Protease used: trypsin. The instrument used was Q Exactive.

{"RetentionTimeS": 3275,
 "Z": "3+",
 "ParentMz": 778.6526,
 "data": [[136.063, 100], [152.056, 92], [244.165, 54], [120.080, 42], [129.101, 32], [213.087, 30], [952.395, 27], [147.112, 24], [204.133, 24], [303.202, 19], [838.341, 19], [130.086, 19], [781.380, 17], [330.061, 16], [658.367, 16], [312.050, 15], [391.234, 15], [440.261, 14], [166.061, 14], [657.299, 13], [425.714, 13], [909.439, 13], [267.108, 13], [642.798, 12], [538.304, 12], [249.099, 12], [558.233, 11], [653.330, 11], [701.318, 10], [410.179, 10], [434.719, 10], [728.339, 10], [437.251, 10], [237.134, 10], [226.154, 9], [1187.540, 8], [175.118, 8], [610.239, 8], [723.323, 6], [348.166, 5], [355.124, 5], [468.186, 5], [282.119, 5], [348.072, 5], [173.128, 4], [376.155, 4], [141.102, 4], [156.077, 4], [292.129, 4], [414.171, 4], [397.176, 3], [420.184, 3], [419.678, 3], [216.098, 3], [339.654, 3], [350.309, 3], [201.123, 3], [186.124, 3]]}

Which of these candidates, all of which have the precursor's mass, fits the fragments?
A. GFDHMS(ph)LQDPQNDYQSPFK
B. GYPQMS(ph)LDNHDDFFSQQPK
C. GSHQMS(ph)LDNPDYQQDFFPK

(C)
For the b and y ions, the match counts are 2 for A, 2 for B and 11 for C.

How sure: 0.99
Peak identities:
m/z 147.112: y1
m/z 244.165: y2
m/z 391.234: y3
m/z 538.304: y4
m/z 653.330: y5
m/z 781.380: y6
m/z 909.439: y7
m/z 1187.540: y9
m/z 642.798: y10++
m/z 282.119: b3
m/z 410.179: b4
m/z 129.101: y1-H2O
m/z 130.086: y1-NH3
m/z 226.154: y2-H2O
m/z 610.239: b6-H3PO4
m/z 723.323: b7-H3PO4
m/z 838.341: b8-H3PO4
m/z 419.678: b8-H3PO4++
m/z 952.395: b9-H3PO4
m/z 420.184: internal YQQ
m/z 120.080: Imm-F